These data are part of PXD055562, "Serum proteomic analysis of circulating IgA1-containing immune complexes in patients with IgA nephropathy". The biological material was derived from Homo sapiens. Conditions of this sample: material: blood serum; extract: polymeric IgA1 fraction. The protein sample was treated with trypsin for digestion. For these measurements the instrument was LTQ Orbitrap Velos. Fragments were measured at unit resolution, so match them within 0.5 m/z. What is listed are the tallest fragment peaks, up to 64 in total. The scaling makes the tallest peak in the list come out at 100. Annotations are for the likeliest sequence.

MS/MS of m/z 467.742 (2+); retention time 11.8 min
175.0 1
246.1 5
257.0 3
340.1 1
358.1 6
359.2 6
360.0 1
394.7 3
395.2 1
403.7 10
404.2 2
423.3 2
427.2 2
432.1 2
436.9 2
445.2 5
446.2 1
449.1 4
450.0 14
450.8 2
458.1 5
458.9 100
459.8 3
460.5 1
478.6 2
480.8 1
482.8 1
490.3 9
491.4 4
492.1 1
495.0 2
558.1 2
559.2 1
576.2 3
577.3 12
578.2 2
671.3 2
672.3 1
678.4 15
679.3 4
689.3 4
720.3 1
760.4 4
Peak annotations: y2 (246.1) | y5 (576.2) | y7²⁺ (403.7) | b5 (558.1) | b6 (689.3) | b7 (760.4) | prec-H2O²⁺ (458.9) | b5 M+1 (559.2)
Candidate sequences:
- ETQAKMAR: 80%